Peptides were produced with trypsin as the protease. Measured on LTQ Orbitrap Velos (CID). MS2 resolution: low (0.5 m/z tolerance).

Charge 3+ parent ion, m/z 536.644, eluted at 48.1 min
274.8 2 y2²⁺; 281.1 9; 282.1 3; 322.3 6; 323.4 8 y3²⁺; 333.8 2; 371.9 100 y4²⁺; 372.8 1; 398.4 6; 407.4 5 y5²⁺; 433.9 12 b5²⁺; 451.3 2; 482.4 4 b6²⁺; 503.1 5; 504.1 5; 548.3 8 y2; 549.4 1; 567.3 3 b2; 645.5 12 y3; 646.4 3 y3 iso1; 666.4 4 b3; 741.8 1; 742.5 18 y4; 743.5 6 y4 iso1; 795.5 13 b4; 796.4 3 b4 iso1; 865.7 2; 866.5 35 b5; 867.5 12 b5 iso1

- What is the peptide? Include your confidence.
  [iTRAQ8plex]-DFVEAPPPK[iTRAQ8plex]
ID confidence: high

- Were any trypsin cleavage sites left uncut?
  Zero missed sites.

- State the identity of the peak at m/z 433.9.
  The ion at m/z 433.9 is b5²⁺, corresponding to the first 5 residues (DFVEA), charge 2+.